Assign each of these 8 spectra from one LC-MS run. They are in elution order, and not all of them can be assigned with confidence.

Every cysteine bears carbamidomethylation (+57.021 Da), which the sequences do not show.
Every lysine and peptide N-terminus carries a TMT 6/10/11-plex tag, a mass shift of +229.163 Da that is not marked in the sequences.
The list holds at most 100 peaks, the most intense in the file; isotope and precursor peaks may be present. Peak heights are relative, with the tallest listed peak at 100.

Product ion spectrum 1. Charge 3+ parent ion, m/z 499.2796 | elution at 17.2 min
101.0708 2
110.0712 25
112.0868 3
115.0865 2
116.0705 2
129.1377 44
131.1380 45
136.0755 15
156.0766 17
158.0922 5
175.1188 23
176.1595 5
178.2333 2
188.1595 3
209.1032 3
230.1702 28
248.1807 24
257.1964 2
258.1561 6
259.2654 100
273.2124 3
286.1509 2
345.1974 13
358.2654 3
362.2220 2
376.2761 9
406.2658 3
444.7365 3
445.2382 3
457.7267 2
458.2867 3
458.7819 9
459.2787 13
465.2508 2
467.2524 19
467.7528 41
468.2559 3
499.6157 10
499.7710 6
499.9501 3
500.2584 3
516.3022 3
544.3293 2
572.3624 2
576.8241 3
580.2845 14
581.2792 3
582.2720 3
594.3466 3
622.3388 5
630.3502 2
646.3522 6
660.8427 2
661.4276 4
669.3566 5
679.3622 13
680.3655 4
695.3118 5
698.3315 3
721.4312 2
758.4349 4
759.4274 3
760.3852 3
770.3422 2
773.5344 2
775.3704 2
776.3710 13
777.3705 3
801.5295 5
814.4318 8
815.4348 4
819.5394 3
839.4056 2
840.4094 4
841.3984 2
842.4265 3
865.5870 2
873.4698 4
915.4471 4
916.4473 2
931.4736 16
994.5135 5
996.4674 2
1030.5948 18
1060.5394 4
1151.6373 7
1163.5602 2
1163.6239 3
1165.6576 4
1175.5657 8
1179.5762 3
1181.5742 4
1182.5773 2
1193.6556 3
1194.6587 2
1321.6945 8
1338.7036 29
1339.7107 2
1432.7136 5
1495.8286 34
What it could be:
#1 N[+0.9840]KVN[+0.9840]NYQR, 0.95
#2 N[+0.9840]KVNN[+0.9840]YQR, 0.05
The doubt is over which residue is modified.
PTMs: deamidation on N1 and deamidation on N4
Error: -1.8 ppm
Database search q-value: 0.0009
Source protein: Vegetative catalase (katA, P26901)
Position in protein: 359-366
Taxon: Bacillus subtilis
Assignments (best match):
m/z 101.0708: Q immonium
m/z 112.0868: R-NH3 immonium
m/z 129.1377: tag reporter
m/z 131.1380: tag reporter
m/z 136.0755: Y immonium
m/z 158.0922: y1-NH3
m/z 175.1188: y1
m/z 230.1702: cleaved tag
m/z 286.1509: y2-NH3
m/z 345.1974: b1
m/z 458.7819: b4²⁺
m/z 580.2845: y4
m/z 695.3118: y5
m/z 773.5344: a3
m/z 801.5295: b3
m/z 1030.5948: b5
m/z 1151.6373: y7
m/z 1165.6576: a6
m/z 1193.6556: b6
m/z 1194.6587: b6 isotope
m/z 1495.8286: prec

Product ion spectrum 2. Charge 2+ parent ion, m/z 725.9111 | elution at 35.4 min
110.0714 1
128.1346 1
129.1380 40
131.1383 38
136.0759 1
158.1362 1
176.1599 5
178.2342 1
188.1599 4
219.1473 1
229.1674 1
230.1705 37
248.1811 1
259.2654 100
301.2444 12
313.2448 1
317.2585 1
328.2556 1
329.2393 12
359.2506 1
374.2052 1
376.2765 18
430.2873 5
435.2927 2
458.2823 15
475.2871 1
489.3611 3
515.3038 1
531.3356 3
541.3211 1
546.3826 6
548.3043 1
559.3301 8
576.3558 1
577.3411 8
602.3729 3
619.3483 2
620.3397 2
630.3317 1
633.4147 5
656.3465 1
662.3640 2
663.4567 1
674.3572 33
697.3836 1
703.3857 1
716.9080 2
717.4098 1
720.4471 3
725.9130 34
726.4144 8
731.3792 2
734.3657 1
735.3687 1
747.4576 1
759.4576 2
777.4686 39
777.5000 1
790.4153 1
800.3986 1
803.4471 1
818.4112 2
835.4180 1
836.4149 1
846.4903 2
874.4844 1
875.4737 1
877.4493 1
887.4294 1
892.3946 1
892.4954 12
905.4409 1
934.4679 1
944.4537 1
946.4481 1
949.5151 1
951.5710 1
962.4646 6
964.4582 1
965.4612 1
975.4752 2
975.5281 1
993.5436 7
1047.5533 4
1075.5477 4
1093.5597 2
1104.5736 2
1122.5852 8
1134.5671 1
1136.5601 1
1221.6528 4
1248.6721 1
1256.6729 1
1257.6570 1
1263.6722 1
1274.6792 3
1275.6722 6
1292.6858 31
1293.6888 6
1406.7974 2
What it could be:
#1 VETN[+0.9840]GSSGIK, 0.99
PTMs: deamidation on N4
Error: -0.3 ppm
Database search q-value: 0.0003
Source protein: PTS system fructose-specific EIIABC component (fruA, P71012)
Position in protein: 205-214
Taxon: Bacillus subtilis
Assignments:
m/z 128.1346: tag reporter
m/z 129.1380: tag reporter
m/z 131.1383: tag reporter
m/z 230.1705: cleaved tag
m/z 301.2444: a1
m/z 329.2393: b1
m/z 359.2506: y1-NH3
m/z 376.2765: y1
m/z 430.2873: a2
m/z 458.2823: b2
m/z 489.3611: y2
m/z 531.3356: a3
m/z 541.3211: b3-H2O
m/z 546.3826: y3
m/z 559.3301: b3
m/z 633.4147: y4
m/z 656.3465: b4-H2O
m/z 674.3572: b4
m/z 703.3857: a5
m/z 716.9080: prec-H2O²⁺
m/z 717.4098: prec-H2O²⁺ isotope
m/z 720.4471: y5
m/z 725.9130: prec²⁺
m/z 726.4144: prec²⁺ isotope
m/z 731.3792: b5
m/z 759.4576: y6-H2O
m/z 777.4686: y6
m/z 790.4153: a6
m/z 800.3986: b6-H2O
m/z 818.4112: b6
m/z 874.4844: y7-H2O
m/z 875.4737: y7-NH3
m/z 877.4493: a7
m/z 887.4294: b7-H2O
m/z 892.4954: y7
m/z 905.4409: b7
m/z 934.4679: a8
m/z 944.4537: b8-H2O
m/z 962.4646: b8
m/z 975.5281: y8-H2O
m/z 993.5436: y8
m/z 1047.5533: a9
m/z 1075.5477: b9
m/z 1104.5736: y9-H2O
m/z 1122.5852: y9

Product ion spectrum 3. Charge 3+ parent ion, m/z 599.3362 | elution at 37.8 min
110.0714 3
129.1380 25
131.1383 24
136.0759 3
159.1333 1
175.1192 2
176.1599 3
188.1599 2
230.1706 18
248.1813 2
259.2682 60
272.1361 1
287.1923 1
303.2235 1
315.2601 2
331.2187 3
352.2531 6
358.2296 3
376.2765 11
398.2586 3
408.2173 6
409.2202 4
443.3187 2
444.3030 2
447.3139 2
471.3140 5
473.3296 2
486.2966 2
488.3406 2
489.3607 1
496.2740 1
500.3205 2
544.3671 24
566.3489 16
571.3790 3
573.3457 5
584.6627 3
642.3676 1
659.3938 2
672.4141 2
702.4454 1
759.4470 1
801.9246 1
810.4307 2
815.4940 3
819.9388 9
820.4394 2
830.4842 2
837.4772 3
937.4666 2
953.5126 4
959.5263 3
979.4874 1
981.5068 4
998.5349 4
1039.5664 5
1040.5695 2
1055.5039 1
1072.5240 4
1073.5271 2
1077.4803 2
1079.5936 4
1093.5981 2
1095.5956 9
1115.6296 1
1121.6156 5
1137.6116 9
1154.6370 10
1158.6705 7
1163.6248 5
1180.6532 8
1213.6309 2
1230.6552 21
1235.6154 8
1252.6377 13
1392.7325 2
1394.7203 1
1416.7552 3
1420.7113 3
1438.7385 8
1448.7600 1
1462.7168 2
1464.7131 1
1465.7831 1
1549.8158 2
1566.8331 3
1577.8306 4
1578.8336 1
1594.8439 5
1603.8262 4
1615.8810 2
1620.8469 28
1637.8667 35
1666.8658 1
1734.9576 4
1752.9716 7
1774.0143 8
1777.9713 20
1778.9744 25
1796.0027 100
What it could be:
#1 TIEVSAERDPAK and a sodium ion in place of a proton (+21.982 Da), position not fixed by the fragments, 0.90
Source protein: Glyceraldehyde-3-phosphate dehydrogenase 1 (gapA, P09124)
Position in protein: 71-82
Taxon: Bacillus subtilis
Assignments:
m/z 129.1380: tag reporter
m/z 131.1383: tag reporter
m/z 230.1706: cleaved tag
m/z 303.2235: a1
m/z 331.2187: b1
m/z 376.2765: y1
m/z 444.3030: b2
m/z 447.3139: y2
m/z 544.3671: y3
m/z 573.3457: b3
m/z 642.3676: y4-NH3
m/z 659.3938: y4
m/z 672.4141: b4
m/z 759.4470: b5
m/z 815.4940: y5
m/z 830.4842: b6
m/z 953.5126: a7
m/z 981.5068: b7
m/z 1137.6116: b8
m/z 1235.6154: b9-NH3
m/z 1252.6377: b9
m/z 1448.7600: y11-NH3
m/z 1465.7831: y11
m/z 1796.0027: prec

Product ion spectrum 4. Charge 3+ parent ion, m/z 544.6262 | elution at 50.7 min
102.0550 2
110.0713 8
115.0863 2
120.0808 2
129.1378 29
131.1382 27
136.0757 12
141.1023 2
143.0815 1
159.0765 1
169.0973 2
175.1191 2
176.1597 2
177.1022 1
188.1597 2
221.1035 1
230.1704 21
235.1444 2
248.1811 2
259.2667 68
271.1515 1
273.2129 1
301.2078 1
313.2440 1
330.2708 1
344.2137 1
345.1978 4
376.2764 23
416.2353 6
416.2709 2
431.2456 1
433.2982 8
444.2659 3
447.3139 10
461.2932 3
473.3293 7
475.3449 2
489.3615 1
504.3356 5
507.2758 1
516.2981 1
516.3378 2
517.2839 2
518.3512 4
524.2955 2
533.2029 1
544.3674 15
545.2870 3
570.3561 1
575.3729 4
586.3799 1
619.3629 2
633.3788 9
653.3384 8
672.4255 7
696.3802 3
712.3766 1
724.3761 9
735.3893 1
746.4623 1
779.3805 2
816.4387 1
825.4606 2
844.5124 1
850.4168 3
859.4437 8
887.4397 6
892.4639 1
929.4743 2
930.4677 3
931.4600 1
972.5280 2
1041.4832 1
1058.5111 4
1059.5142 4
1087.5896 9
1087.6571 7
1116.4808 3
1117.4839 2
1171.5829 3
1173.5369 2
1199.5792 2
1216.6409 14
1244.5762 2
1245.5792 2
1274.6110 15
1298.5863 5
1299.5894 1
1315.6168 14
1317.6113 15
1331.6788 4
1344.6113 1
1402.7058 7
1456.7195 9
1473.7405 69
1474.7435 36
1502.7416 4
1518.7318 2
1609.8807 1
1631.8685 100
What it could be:
#1 ADEAYLVGEGK plus a sodium ion in place of a proton (+21.982 Da), site not determined, 0.30
Assignments:
m/z 102.0550: E immonium
m/z 129.1378: tag reporter
m/z 131.1382: tag reporter
m/z 136.0757: Y immonium
m/z 230.1704: cleaved tag
m/z 273.2129: a1
m/z 301.2078: b1
m/z 376.2764: y1
m/z 416.2353: b2
m/z 416.2709: y2-NH3
m/z 433.2982: y2
m/z 517.2839: a3
m/z 779.3805: b5
m/z 816.4387: prec²⁺
m/z 892.4639: b6
m/z 1087.5896: y8
m/z 1171.5829: a9
m/z 1199.5792: b9
m/z 1216.6409: y9
m/z 1331.6788: y10
m/z 1631.8685: prec

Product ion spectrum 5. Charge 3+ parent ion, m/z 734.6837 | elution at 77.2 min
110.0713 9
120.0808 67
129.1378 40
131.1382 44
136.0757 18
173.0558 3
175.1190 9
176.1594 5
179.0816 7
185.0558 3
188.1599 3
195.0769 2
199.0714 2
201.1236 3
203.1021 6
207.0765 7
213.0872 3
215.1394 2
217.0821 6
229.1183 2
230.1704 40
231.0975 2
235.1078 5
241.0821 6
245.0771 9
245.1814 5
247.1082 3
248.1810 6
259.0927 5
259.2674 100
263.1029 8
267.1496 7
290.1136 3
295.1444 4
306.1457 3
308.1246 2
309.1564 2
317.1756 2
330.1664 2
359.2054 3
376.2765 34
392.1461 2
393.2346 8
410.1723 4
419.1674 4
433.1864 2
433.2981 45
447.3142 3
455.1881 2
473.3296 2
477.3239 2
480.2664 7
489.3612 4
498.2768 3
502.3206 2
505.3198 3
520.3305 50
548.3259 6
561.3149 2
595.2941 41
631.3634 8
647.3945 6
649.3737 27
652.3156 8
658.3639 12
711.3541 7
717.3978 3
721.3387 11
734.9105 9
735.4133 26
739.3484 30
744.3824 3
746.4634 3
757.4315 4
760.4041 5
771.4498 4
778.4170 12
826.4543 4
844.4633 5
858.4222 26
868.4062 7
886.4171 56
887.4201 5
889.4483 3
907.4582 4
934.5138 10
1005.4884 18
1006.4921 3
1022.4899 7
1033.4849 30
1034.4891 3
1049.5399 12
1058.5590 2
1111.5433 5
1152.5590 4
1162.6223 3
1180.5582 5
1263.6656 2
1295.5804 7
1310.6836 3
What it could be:
#1 YSN[+0.9840]GSFFFDEEESGK, 0.99
PTMs: deamidation on N3
Error: +3.9 ppm
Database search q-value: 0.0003
Source protein: DNA topoisomerase 4 subunit A (parC, Q45066)
Position in protein: 781-795
Taxon: Bacillus subtilis
Assignments:
m/z 120.0808: F immonium
m/z 129.1378: tag reporter
m/z 131.1382: tag reporter
m/z 136.0757: Y immonium
m/z 173.0558: int(N[+0.9840]G)
m/z 199.0714: int(ES-H2O)
m/z 217.0821: int(ES)
m/z 230.1704: cleaved tag
m/z 231.0975: int(EE-CO)
m/z 235.1078: int(SF)
m/z 241.0821: int(EE-H2O)
m/z 245.0771: int(DE)
m/z 259.0927: int(EE)
m/z 263.1029: int(FD)
m/z 267.1496: int(FF-CO)
m/z 295.1444: int(FF)
m/z 376.2765: y1
m/z 392.1461: int(FDE)
m/z 393.2346: b1
m/z 410.1723: int(FFD)
m/z 433.2981: y2
m/z 480.2664: b2
m/z 502.3206: y3-H2O
m/z 520.3305: y3
m/z 595.2941: b3
m/z 631.3634: y4-H2O
m/z 649.3737: y4
m/z 652.3156: b4
m/z 711.3541: a5
m/z 721.3387: b5-H2O
m/z 739.3484: b5
m/z 760.4041: y5-H2O
m/z 778.4170: y5
m/z 858.4222: a6
m/z 868.4062: b6-H2O
m/z 886.4171: b6
m/z 887.4201: b6 isotope
m/z 889.4483: y6-H2O
m/z 907.4582: y6
m/z 1005.4884: a7
m/z 1006.4921: a7 isotope
m/z 1022.4899: y7
m/z 1033.4849: b7
m/z 1034.4891: b7 isotope
m/z 1152.5590: a8
m/z 1180.5582: b8
m/z 1295.5804: b9

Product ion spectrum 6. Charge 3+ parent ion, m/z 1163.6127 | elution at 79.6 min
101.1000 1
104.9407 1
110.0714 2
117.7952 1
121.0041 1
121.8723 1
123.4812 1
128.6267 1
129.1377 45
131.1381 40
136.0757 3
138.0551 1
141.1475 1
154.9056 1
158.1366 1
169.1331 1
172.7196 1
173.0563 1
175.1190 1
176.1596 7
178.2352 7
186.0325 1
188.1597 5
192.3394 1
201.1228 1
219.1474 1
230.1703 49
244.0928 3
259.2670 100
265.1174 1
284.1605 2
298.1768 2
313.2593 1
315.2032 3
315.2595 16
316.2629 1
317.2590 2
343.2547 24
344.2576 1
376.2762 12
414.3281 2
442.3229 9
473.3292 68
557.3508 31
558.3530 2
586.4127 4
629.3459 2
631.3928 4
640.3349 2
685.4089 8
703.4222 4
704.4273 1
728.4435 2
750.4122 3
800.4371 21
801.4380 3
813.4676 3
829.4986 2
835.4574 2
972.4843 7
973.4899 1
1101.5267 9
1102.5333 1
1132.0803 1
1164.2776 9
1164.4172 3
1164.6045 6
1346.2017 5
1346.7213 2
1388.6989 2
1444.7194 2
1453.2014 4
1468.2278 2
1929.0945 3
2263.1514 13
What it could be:
#1 IVDQN[+0.9840]GDEVASLYTENREPVSINEIPK, 0.90
PTMs: deamidation on N5
Error: +2.1 ppm
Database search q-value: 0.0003
Source protein: Penicillin-binding protein 1F (pbpF, P38050)
Position in protein: 51-77
Taxon: Bacillus subtilis
Assignments:
m/z 129.1377: tag reporter
m/z 131.1381: tag reporter
m/z 136.0757: Y immonium
m/z 173.0563: int(N[+0.9840]G)
m/z 201.1228: int(SL)
m/z 230.1703: cleaved tag
m/z 244.0928: int(DQ)
m/z 265.1174: int(YT)
m/z 284.1605: int(PVS)
m/z 315.2595: a1
m/z 316.2629: a1 isotope
m/z 343.2547: b1
m/z 344.2576: b1 isotope
m/z 376.2762: y1
m/z 414.3281: a2
m/z 442.3229: b2
m/z 473.3292: y2
m/z 557.3508: b3
m/z 558.3530: b3 isotope
m/z 586.4127: y3
m/z 640.3349: int(PVSINE)
m/z 685.4089: b4
m/z 800.4371: b5
m/z 801.4380: b5 isotope
m/z 829.4986: y5
m/z 972.4843: b7
m/z 973.4899: b7 isotope
m/z 1101.5267: b8
m/z 1102.5333: b8 isotope

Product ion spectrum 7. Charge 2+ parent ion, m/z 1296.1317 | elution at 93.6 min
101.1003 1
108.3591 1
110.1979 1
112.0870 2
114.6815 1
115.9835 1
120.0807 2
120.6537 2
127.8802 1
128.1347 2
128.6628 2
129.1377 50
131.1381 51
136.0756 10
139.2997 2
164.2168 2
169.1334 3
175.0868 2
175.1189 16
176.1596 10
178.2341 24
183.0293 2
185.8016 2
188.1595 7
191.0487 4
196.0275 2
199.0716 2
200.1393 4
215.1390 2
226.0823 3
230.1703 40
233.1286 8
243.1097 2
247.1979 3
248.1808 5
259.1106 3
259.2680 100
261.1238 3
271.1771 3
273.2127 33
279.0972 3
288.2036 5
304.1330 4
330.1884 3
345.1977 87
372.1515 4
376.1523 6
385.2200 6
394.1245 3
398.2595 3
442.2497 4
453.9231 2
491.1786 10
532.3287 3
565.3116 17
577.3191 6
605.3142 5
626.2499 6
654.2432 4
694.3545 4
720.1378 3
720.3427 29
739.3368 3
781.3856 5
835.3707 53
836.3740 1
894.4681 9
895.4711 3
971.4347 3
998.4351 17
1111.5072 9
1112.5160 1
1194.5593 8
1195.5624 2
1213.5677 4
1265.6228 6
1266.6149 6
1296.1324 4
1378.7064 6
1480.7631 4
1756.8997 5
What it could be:
#1 DPYDDYLTINQELSEYNLR with an M+1 precursor, 0.99
PTMs: only the fixed ones
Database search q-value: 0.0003
Source protein: GTPase Obg (obg, P20964)
Position in protein: 253-271
Taxon: Bacillus subtilis
Assignments:
m/z 112.0870: R-NH3 immonium
m/z 128.1347: tag reporter
m/z 129.1377: tag reporter
m/z 131.1381: tag reporter
m/z 136.0756: Y immonium
m/z 175.1189: y1
m/z 215.1390: int(LT)
m/z 230.1703: cleaved tag
m/z 233.1286: int(PY-CO)
m/z 243.1097: int(NQ)
m/z 261.1238: int(PY)
m/z 271.1771: y2-NH3
m/z 279.0972: int(YD)
m/z 288.2036: y2
m/z 345.1977: b1
m/z 372.1515: int(NQE)
m/z 376.1523: int(PYD)
m/z 385.2200: y3-NH3
m/z 394.1245: int(YDD)
m/z 442.2497: b2
m/z 491.1786: int(PYDD)
m/z 565.3116: y4
m/z 577.3191: a3
m/z 605.3142: b3
m/z 654.2432: int(PYDDY)
m/z 694.3545: y5
m/z 720.3427: b4
m/z 781.3856: y6
m/z 835.3707: b5
m/z 836.3740: b5 isotope
m/z 894.4681: y7
m/z 895.4711: y7 isotope
m/z 998.4351: b6
m/z 1111.5072: b7
m/z 1112.5160: b7 isotope
m/z 1194.5593: b8-H2O
m/z 1195.5624: b8-H2O isotope
m/z 1265.6228: y10
m/z 1378.7064: y11

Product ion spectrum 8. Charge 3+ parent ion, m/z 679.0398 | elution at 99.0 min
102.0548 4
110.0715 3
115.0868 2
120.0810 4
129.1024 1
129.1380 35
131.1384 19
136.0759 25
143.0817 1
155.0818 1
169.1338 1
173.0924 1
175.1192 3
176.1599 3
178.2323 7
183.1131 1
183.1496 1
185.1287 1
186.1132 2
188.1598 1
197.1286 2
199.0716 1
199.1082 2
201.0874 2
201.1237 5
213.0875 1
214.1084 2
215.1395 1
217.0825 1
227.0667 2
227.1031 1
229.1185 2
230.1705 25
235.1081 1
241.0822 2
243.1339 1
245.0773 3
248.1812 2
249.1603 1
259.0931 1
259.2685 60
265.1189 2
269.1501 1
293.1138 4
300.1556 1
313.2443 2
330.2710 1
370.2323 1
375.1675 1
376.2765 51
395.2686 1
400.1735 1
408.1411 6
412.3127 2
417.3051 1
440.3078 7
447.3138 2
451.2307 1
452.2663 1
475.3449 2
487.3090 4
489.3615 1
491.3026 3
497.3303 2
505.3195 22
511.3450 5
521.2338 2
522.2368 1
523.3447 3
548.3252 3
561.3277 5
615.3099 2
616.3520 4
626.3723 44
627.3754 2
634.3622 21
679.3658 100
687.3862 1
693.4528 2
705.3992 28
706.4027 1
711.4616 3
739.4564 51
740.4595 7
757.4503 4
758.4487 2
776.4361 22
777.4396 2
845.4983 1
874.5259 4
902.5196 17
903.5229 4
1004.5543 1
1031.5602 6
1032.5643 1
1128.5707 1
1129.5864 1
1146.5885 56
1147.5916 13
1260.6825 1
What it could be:
#1 PIADLYEDIAAEEK, 0.99
PTMs: only the fixed ones
Error: +2.4 ppm
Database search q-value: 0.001
Source protein: Protein CotJC (cotJC, Q45538)
Position in protein: 124-137
Taxon: Bacillus subtilis
Termini: one end was not made by the enzyme
Assignments:
m/z 102.0548: E immonium
m/z 115.0868: int(AA-CO)
m/z 129.1380: tag reporter
m/z 131.1384: tag reporter
m/z 136.0759: Y immonium
m/z 143.0817: int(AA)
m/z 173.0924: int(AE-CO)
m/z 185.1287: int(IA)
m/z 201.0874: int(AE)
m/z 201.1237: int(DL-CO)
m/z 217.0825: int(ED-CO)
m/z 227.0667: int(ED-H2O)
m/z 229.1185: int(DL)
m/z 230.1705: cleaved tag
m/z 241.0822: int(EE-H2O)
m/z 245.0773: int(ED)
m/z 259.0931: int(EE)
m/z 265.1189: int(YE-CO)
m/z 293.1138: int(YE)
m/z 300.1556: int(IAD)
m/z 376.2765: y1
m/z 408.1411: int(YED)
m/z 412.3127: a2
m/z 440.3078: b2
m/z 487.3090: y2-H2O
m/z 505.3195: y2
m/z 511.3450: b3
m/z 616.3520: y3-H2O
m/z 626.3723: b4
m/z 627.3754: b4 isotope
m/z 634.3622: y3
m/z 687.3862: y4-H2O
m/z 705.3992: y4
m/z 706.4027: y4 isotope
m/z 711.4616: a5
m/z 739.4564: b5
m/z 740.4595: b5 isotope
m/z 776.4361: y5
m/z 777.4396: y5 isotope
m/z 874.5259: a6
m/z 902.5196: b6
m/z 903.5229: b6 isotope
m/z 1004.5543: y7
m/z 1031.5602: b7
m/z 1032.5643: b7 isotope
m/z 1128.5707: b8-H2O
m/z 1146.5885: b8
m/z 1147.5916: b8 isotope

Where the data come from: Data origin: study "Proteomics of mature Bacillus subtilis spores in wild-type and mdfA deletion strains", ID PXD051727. Taxonomy: Bacillus subtilis PY79. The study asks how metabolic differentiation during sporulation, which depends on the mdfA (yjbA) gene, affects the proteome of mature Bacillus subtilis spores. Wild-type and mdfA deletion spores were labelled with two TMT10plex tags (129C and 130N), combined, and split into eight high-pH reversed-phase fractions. Conditions of this sample: strain: PY79; material: mature spores; extract: high pH reversed-phase peptide fraction; fraction: 2. Proteolytic enzyme: trypsin. Analysis was carried out on Orbitrap Fusion.